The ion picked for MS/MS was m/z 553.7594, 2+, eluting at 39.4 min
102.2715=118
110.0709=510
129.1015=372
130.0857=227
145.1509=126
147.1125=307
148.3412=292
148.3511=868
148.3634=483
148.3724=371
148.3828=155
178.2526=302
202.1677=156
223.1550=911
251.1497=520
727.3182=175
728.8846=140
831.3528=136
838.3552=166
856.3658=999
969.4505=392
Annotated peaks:
imm(H): 110.0709
y(1)-H2O: 129.1015
y(1)-NH3: 130.0857
y(1): 147.1125
a(2): 223.1550
b(2): 251.1497
y(6): 727.3182
y(7)-H2O: 838.3552
y(7): 856.3658
y(8): 969.4505
Sequence: HIESYNSEK, probability 99%
Modified residues: none | Molecular formula: C47H71N13O18 | Calculated monoisotopic mass: 1105.5040 Da | Mass error: +0.2 ppm | Neutral mass: 1105.504 Da | Order not shown by the fragments: S4-E8

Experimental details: Conditions of this sample: organism: Saccharomyces cerevisiae. The peptides come from proteins digested with trypsin. The fragments were produced by HCD.